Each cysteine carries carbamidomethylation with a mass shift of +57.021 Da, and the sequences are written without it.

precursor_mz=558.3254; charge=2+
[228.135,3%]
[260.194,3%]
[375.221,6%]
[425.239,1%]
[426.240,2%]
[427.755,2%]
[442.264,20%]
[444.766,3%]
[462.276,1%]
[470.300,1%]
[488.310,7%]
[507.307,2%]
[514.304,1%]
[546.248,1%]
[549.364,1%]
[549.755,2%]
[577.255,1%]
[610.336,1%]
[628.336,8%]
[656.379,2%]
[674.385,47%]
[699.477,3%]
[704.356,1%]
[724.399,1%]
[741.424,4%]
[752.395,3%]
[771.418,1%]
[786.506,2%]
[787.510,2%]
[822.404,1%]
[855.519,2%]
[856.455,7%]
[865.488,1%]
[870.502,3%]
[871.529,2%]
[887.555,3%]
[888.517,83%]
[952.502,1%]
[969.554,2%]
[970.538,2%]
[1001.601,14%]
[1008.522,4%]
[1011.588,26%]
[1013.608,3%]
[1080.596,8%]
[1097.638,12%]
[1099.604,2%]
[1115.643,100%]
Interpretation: NLK[hydroxyisobutyryl]WLDLK
Match confidence: good
Modified residues: hydroxyisobutyrylation on K3 | Calculated monoisotopic mass: 1114.6386 Da | Intensity explained: 78% | Backbone bonds with an ion: 7 of 7 | Protein: Leucine-rich repeat-containing protein 59 (Lrrc59, Q922Q8) | Position in protein: 109-116
Assigned peaks: 260.19 = y2, 375.22 = y3, 488.31 = y4, 674.39 = y5, 888.52 = y6, 444.77 = y6(2+), 1001.60 = y7, 228.14 = b2, 442.26 = b3, 628.34 = b4, 741.42 = b5, 856.46 = b6, 969.55 = b7, 470.30 = y4-H2O, 656.38 = y5-H2O, 870.50 = y6-H2O, 425.24 = b3-NH3, 610.34 = b4-H2O, 724.40 = b5-NH3, 952.50 = b7-NH3, 1115.64 = precursor, 514.30 = int. LK[hydroxyisobutyryl]W

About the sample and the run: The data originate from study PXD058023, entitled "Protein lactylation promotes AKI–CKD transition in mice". The origin of the sample is Mus musculus. Sample details: material: kidney. enzyme=trypsin. Source instrument: timsTOF Pro. Multiply charged fragments may be listed at their singly charged m/z, since the data were charge-deconvoluted.